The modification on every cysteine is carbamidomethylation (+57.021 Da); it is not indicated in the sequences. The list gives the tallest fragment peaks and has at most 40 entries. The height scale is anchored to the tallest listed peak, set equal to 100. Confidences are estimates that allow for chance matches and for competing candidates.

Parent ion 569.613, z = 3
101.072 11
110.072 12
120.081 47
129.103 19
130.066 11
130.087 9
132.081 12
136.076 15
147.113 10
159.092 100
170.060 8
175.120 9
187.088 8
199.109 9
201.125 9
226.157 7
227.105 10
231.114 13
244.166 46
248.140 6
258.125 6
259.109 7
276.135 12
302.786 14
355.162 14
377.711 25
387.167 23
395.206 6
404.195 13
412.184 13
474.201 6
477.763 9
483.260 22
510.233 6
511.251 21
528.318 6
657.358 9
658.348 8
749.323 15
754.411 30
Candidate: QFQFTDWPEQGVPK 0.99
PTMs: none
Elemental formula: C80H111N19O23
Bond coverage: 7 of 13
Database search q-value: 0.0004
Observed mass: 1705.817 Da
Interpreted peaks: 147.113 = y1, 244.166 = y2, 528.318 = y5, 657.358 = y6, 754.411 = y7, 377.711 = y7++, 276.135 = b2, 404.195 = b3, 129.103 = y1-H2O, 130.087 = y1-NH3, 226.157 = y2-H2O, 258.125 = b2-H2O, 259.109 = b2-NH3, 387.167 = b3-NH3, 749.323 = b6-H2O, 101.072 = a1, 248.140 = a2, 199.109 = int(PE-CO), 227.105 = int(PE), 355.162 = int(PEQ), 412.184 = int(PEQG), 511.251 = int(PEQGV), 120.081 = imm F, 159.092 = imm W

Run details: The study's record names Mus musculus and Rattus norvegicus. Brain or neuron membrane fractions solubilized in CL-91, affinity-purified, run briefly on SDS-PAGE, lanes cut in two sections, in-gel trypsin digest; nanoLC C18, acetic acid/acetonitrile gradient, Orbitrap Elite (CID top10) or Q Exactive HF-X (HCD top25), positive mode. Digested with trypsin. Fragmentation = HCD.